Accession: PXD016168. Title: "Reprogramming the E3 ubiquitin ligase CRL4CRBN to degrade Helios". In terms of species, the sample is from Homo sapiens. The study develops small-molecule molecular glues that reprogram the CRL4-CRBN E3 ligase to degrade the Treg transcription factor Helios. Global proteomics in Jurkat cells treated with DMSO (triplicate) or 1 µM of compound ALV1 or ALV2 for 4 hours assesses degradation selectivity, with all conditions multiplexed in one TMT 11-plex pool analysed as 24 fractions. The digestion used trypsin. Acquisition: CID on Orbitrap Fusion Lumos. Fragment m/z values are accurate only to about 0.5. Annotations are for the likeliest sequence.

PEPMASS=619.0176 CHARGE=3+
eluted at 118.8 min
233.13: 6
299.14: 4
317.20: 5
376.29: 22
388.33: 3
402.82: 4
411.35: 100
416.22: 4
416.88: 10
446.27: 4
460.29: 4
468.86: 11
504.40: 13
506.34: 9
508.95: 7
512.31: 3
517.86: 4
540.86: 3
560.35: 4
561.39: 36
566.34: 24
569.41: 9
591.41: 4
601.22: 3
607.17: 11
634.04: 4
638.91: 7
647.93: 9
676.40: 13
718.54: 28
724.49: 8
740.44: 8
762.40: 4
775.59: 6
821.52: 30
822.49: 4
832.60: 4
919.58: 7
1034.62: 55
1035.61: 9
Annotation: 376.29 (y1+) | 411.35 (y5++) | 416.88 (b6++) | 468.86 (y6++) | 504.40 (y2+) | 506.34 (b2+) | 508.95 (b8-H2O++) | 512.31 (y7++) | 517.86 (b8++) | 540.86 (y8++) | 560.35 (y9-H2O++) | 561.39 (y3+) | 566.34 (b9++) | 569.41 (y9++) | 591.41 (a3+) | 638.91 (b10-H2O++) | 647.93 (b10++) | 676.40 (b11++) | 718.54 (b4+) | 724.49 (y4+) | 740.44 (b12++) | 775.59 (b5+) | 821.52 (y5+) | 822.49 (y5+ isotope) | 832.60 (b6+) | 919.58 (b7+) | 1034.62 (b8+) | 1035.61 (b8+ isotope)
Possible identities:
1) [TMT6plex]-LYIVGGSDPYGQK[TMT6plex] | 99%
Chemical formula: C80[13C]8H137N17[15N]2O24
Calculated mass: 1854.0293 Da
Cleavages seen: 10 of 12
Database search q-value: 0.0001
Protein match: Influenza virus NS1A-binding protein (IVNS1ABP, Q9Y6Y0)
Species: Homo sapiens